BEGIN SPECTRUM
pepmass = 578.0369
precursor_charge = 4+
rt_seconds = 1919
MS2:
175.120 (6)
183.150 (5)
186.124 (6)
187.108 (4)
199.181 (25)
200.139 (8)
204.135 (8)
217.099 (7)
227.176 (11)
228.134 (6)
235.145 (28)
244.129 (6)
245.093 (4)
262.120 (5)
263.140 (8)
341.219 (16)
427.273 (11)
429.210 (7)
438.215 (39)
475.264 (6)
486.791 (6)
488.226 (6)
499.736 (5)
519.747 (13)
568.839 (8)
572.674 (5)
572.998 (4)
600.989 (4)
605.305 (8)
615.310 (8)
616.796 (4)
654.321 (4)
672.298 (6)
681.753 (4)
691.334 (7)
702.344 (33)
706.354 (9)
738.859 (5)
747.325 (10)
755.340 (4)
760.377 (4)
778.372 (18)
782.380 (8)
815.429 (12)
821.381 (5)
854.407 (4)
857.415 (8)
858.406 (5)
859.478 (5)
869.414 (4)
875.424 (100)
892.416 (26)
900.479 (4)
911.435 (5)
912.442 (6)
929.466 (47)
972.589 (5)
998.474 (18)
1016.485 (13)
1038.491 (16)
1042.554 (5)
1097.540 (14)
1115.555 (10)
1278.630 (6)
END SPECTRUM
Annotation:
  204.135 y2
  475.264 y4
  691.334 y6
  778.372 y7
  875.424 y8
  438.215 y8^2+
  1038.491 y9
  519.747 y9^2+
  869.414 y16^2+
  244.129 b3
  186.124 y2-18
  187.108 y2-17
  857.415 y8-18
  429.210 y8-18^2+
  672.298 internal PSTDRD
Best candidate: GVSGVTAHTGAFSVYPSTDRDGK (0.90)
Mods: none; Molecular formula: C99H153N29O35; Intensity explained: 35%; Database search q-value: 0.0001; Precursor neutral mass: 2308.118 Da

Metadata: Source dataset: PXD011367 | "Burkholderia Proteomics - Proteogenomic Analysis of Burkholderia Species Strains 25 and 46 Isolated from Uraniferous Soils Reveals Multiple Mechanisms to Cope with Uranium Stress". Sample from Burkholderia sp. H5.7(2011). Recorded for this sample: strain: SRS-46; genome: SAMN08567954; material: cells; treatment: untreated (no uranium); dose: 0 µM uranium; time: 1 day; medium: 4 M medium with 0.04% yeast extract. Peptides were produced with trypsin as the protease. Data acquired on Q Exactive.